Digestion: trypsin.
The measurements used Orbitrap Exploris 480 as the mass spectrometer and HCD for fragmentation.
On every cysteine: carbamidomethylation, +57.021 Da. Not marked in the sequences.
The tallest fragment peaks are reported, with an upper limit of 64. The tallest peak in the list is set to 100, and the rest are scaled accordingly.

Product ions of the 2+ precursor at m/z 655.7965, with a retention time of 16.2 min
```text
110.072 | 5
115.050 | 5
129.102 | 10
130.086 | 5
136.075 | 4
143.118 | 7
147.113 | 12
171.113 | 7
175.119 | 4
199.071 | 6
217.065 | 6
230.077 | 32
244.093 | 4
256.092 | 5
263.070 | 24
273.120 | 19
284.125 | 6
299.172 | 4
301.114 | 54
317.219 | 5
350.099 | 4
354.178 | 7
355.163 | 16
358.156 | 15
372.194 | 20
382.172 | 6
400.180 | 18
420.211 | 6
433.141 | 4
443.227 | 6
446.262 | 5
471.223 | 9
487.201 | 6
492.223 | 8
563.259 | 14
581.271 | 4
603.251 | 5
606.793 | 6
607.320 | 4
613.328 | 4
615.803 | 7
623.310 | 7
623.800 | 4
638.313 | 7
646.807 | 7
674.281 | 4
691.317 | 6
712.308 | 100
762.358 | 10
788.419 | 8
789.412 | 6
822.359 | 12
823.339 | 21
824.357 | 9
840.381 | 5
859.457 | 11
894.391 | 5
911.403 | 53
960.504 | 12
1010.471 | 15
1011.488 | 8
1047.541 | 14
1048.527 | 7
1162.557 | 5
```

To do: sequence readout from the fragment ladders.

Taking the precursor at m/z 655.7965 with its charge of 2+, we get a neutral mass of 1309.578 Da.

Stepping through the y ions from the C-terminus, beginning from water plus a proton (19.018):
y? 358.156: +339.138 = an open gap
y? 487.201: +129.045 = E
y? 712.308: +225.107 = a gap that could be P + Q
y? 840.381: +128.073 = Q
y? 911.403: +71.022 = A
y? 1010.471: +99.068 = V
From the end of the y ladder to the whole peptide (MH+): 300.11 = a gap that could be H + Y, or N + W

b series from the N-terminal end, starting value H+ (1.007):
b? 115.050: +114.043 = perhaps N, or G + G
b? 230.077: +115.027 = D
b? 301.114: +71.037 = A
b? 400.180: +99.066 = V
b? 471.223: +71.043 = A

From these steps alone: (114.043 Da)DAVAQ(225.107 Da)E(339.138 Da).

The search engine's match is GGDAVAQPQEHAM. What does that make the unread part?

GG accounts for the 114.043 gap (calc. 114.043).
PQ accounts for the 225.107 gap (calc. 225.111).
HAM accounts for the 339.138 gap (calc. 339.137).
Its calculated mass is 1309.572 Da, and the precursor gives 1309.578.

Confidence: near certain
Assigned peaks: 110.072 Imm-H, 115.050 b2, 143.118 int(AV-CO), 171.113 int(AV), 230.077 b3, 244.093 int(GDA), 273.120 a4, 299.172 int(VAQ), 301.114 b4, 354.178 int(QPQ), 355.163 int(PQE), 358.156 y3, 382.172 b5-H2O, 400.180 b5, 443.227 a6, 471.223 b6, 487.201 y4, 492.223 int(PQEH), 563.259 int(PQEHA), 581.271 b12²⁺, 712.308 y6, 822.359 y7-H2O, 823.339 y7-NH3, 840.381 y7, 894.391 y8-NH3, 911.403 y8, 1010.471 y9
Probably co-isolated: M(+15.99)DSTANEVEAVK/2 at m/z 655.30, with 147.113 y1, 263.070 b2, 317.219 y3, 350.099 b3, 446.262 y4, 788.419 y7, 859.457 y8, 960.504 y9, 1162.557 y11